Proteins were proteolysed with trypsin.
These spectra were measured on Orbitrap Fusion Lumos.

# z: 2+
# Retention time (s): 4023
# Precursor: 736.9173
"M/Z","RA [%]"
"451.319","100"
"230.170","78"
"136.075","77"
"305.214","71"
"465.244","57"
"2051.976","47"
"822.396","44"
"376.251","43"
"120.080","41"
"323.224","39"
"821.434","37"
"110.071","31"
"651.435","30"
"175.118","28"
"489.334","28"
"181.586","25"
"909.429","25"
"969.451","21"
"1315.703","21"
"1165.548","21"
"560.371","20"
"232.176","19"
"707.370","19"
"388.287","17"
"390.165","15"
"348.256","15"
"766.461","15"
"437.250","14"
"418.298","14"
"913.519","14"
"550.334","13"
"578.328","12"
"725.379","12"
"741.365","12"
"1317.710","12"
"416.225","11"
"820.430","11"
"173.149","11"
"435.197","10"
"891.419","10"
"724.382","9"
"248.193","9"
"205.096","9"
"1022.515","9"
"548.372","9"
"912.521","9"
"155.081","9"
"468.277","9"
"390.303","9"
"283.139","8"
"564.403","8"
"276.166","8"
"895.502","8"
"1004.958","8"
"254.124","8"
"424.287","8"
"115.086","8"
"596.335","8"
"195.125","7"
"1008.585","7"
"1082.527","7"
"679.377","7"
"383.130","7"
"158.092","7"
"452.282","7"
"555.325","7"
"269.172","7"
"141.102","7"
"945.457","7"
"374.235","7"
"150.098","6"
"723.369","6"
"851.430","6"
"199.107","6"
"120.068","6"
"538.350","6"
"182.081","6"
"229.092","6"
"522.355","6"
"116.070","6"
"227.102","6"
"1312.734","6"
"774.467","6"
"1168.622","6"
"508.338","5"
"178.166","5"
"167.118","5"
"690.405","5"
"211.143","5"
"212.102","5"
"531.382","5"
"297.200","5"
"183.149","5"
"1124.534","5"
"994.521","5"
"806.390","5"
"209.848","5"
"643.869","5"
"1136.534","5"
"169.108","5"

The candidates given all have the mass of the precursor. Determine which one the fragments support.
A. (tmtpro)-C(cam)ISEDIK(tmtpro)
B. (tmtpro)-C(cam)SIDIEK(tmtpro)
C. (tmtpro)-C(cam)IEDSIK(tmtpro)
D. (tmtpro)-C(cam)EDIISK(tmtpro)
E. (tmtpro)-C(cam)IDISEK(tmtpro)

Choice C ((tmtpro)-C(cam)IEDSIK(tmtpro)). Matched b and y ion counts: 8 for A, 4 for B, 12 for C, 7 for D and 6 for E.

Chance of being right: 0.99
Marked peaks: 305.214 whole tag | 437.250 a1 | 451.319 y1 | 465.244 b1 | 550.334 a2 | 564.403 y2 | 578.328 b2 | 651.435 y3 | 679.377 a3 | 707.370 b3 | 766.461 y4 | 822.396 b4 | 891.419 b5-H2O | 895.502 y5 | 909.429 b5 | 994.521 a6 | 1008.585 y6 | 1022.515 b6